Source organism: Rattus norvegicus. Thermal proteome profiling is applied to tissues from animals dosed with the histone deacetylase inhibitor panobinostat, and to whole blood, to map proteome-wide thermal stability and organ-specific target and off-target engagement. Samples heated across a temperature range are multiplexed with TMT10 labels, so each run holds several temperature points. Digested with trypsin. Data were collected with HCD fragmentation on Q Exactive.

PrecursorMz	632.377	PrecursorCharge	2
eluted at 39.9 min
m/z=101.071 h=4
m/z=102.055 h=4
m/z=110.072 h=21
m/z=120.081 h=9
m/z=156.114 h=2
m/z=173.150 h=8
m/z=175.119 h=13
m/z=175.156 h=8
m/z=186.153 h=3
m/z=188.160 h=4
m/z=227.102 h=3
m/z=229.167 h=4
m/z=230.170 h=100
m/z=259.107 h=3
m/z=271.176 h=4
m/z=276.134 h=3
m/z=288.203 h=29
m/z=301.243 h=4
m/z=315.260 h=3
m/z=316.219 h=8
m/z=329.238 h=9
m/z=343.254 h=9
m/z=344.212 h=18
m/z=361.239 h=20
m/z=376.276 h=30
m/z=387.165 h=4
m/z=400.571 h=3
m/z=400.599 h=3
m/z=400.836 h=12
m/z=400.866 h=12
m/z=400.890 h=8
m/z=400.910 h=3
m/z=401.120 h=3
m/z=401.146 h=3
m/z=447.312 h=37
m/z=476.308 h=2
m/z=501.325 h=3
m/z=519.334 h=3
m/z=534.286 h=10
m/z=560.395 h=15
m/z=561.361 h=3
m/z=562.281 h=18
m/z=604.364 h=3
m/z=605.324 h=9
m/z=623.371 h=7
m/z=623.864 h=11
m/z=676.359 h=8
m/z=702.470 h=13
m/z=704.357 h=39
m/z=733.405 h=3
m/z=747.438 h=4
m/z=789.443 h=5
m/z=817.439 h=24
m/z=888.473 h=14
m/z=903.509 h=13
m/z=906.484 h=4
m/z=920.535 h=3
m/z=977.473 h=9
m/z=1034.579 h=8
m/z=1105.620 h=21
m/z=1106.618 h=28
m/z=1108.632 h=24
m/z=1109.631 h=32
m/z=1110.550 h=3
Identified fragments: 230.170 tag ion | 704.357 b(4) | 447.312 y(2) | 376.276 y(1) | 817.439 b(5) | 562.281 b(2) | 344.212 b(1) | 560.395 y(3) | 888.473 b(6) | 903.509 y(6)-NH3 | 702.470 y(5) | 623.864 precursor-NH3²⁺ | 534.286 a(2) | 605.324 a(3) | 676.359 a(4) | 316.219 y(4)²⁺ | 623.371 precursor-H2O²⁺ | 789.443 a(5) | 920.535 y(6)
Putative IDs:
#1 [TMT6plex]-NW[Dioxidation]AAIAK[TMT6plex] - 0.90
Formula: C52[13C]8H96N12[15N]2O15 | Share of listed intensity explained: 51% | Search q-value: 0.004